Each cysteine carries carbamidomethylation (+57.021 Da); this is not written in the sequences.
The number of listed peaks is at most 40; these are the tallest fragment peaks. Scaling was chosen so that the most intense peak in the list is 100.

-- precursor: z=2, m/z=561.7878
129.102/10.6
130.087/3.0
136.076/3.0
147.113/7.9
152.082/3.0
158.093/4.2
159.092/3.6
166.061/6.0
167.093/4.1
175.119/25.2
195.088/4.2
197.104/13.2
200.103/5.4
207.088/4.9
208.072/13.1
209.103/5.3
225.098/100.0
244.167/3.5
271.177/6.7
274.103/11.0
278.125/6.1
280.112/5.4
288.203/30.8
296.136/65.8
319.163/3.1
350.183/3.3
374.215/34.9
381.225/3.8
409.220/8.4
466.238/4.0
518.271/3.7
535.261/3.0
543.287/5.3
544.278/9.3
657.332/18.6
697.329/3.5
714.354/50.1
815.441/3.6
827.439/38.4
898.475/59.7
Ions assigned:
175.119 y1
374.215 y4
657.332 y7
714.354 y8
827.439 y9
898.475 y10
518.271 y11^2
225.098 b2
296.136 b3
409.220 b4
466.238 b5
158.093 y1-NH3
697.329 y8-NH3
207.088 b2-H2O
278.125 b3-H2O
197.104 a2
381.225 a4
200.103 int GAA
209.103 int HA
Best candidate: SHALGPADGAAR
Confidence: high
PTMs: none | Elemental formula: C46H75N17O16 | Calculated monoisotopic mass: 1121.5578 Da | Mass error: +2.9 ppm | Matched intensity: 76% | From protein: Leucine carboxyl methyltransferase 1 (A0A8R2DMN2)

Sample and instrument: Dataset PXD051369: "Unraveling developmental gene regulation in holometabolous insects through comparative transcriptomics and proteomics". The sample under study is from Bombyx mori. The sample: material: whole animal; time: egg, freshly laid (white); stage: egg. Protein digestion was performed with trypsin. Spectra were recorded on Orbitrap Exploris 480 using HCD fragmentation.